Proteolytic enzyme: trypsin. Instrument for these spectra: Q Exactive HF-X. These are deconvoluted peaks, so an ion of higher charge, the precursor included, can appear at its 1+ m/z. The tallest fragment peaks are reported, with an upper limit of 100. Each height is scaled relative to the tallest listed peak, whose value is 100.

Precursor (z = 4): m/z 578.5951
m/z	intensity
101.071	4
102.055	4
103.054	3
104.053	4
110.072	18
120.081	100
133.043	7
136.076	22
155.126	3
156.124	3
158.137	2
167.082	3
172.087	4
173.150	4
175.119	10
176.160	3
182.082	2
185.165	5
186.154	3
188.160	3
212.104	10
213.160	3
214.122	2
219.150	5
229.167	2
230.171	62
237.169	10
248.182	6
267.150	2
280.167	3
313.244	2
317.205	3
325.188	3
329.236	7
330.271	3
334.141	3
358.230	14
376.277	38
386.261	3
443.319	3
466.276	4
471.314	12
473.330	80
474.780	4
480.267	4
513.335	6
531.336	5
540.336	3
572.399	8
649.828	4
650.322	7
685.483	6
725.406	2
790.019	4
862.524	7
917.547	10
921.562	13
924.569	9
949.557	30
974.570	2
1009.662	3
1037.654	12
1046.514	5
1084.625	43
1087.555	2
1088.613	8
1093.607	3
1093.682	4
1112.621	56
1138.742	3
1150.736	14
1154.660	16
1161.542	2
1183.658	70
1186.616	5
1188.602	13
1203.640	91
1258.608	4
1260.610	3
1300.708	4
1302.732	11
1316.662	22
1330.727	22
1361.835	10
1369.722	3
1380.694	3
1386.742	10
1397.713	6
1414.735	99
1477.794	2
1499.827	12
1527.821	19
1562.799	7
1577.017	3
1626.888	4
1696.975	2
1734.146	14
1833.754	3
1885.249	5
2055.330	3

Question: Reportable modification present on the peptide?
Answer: Yes. To be listed: a TMT 6/10/11-plex tag on the N-terminus, a TMT 6/10/11-plex tag on K4 and a TMT 6/10/11-plex tag on K15.

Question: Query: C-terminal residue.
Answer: Lysine, written K.

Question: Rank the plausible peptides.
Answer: (tmt)-SENK(tmt)GNDPNIVIVPK(tmt) [0.99]

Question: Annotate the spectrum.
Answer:
immonium E 102.055
tag ion 230.171
y2^2+ 237.169
b1 317.205
int. PNI 325.188
y1 376.277
y2 473.330
y3 572.399
y4 685.483
b4 917.547
y13-H2O^2+ 924.569
b5 974.570
b6 1088.613
b7-NH3 1186.616
b7 1203.640
a9 1386.742
b9-NH3 1397.713
b9 1414.735
a10 1499.827
b10 1527.821
b11 1626.888